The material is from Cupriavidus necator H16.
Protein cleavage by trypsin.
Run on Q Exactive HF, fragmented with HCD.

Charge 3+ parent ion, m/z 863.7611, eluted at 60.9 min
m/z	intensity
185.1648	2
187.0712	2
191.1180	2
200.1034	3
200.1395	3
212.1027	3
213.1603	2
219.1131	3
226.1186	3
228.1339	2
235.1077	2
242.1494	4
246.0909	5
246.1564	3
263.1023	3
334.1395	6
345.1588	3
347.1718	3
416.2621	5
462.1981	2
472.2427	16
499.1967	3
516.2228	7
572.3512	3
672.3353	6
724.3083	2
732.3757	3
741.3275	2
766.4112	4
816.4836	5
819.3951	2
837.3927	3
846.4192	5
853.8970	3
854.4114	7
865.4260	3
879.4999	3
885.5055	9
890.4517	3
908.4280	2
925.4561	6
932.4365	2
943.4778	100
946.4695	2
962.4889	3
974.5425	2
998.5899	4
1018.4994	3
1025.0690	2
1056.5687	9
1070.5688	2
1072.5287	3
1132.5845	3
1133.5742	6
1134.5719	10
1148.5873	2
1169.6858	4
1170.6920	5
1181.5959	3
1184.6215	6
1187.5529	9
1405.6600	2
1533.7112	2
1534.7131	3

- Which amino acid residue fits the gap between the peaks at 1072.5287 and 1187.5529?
  Gap of 115.0242 observed, consistent with residue mass 115.0269 for aspartate (D).

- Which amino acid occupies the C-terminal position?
  Arginine, i.e. R.

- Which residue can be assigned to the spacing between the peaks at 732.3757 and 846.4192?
  Observed difference: 114.0435. Matching residue: asparagine (N). Residue mass: 114.0429.

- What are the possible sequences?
  MNVGNPQLAFDFAQIPNC[+57.0215]GVGLAR 0.99

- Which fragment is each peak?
  internal-AF-CO at 191.1180 | internal-AQ at 200.1034 | internal-NP at 212.1027 | internal-AF at 219.1131 | internal-PQ at 226.1186 | internal-FD-CO at 235.1077 | internal-QL at 242.1494 | b2 at 246.0909 | y2 at 246.1564 | internal-FD at 263.1023 | internal-AFD at 334.1395 | b3 at 345.1588 | internal-FAQ at 347.1718 | y4 at 416.2621 | internal-DFAQ at 462.1981 | y9 2+ at 472.2427 | b5-NH3 at 499.1967 | b5 at 516.2228 | y6 at 572.3512 | internal-PQLAFD at 672.3353 | b7-NH3 at 724.3083 | y7 at 732.3757 | b7 at 741.3275 | b8-NH3 at 837.3927 | y8 at 846.4192 | b8 at 854.4114 | b9-NH3 at 908.4280 | b9 at 925.4561 | y9 at 943.4778 | y10 at 1056.5687 | b10 at 1072.5287 | y11 at 1184.6215 | b11 at 1187.5529 | b13 at 1405.6600 | b14 at 1533.7112 | b14 M+1 at 1534.7131

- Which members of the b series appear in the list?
  b2, b3, b5, b7, b8, b9, b10, b11, b13 and b14.

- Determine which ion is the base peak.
  m/z 943.4778 corresponds to y9, i.e. the last 9 residues (PNCGVGLAR), charge 1+.

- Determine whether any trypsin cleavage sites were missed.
  None.